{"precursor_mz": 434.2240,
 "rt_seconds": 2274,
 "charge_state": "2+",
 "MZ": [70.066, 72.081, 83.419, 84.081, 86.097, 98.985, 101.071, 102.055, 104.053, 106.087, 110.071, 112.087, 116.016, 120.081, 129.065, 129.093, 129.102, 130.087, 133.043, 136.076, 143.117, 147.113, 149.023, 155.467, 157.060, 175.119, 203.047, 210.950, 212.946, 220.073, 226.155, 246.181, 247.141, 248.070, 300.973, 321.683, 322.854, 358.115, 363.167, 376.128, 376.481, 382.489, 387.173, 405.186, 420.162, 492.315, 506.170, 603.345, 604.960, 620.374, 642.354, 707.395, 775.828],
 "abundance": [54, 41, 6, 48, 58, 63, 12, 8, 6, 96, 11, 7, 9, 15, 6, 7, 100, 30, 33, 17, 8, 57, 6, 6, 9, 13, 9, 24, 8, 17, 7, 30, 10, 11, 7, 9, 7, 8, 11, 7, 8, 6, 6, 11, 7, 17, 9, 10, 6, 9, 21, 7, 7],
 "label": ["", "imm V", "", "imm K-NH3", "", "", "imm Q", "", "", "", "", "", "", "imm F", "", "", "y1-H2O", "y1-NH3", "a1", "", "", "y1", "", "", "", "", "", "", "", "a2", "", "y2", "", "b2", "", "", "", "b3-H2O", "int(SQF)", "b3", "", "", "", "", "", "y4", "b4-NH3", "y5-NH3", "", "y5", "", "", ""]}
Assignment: C(cam)SQFVVK, confident
Elemental formula: C38H62N10O11S; Monoisotopic mass: 866.4320 Da; Explained intensity: 46%; Organism: Bacillus atrophaeus; Neutral mass: 866.433 Da

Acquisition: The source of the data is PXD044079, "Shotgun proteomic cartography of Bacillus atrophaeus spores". Organism of origin: Bacillus atrophaeus ATCC 9372. Sample details: strain: ATCC 9372; material: spores; extract: SDS-PAGE single band, trypsin digest. Digestion enzyme: trypsin. Measured on Q Exactive HF.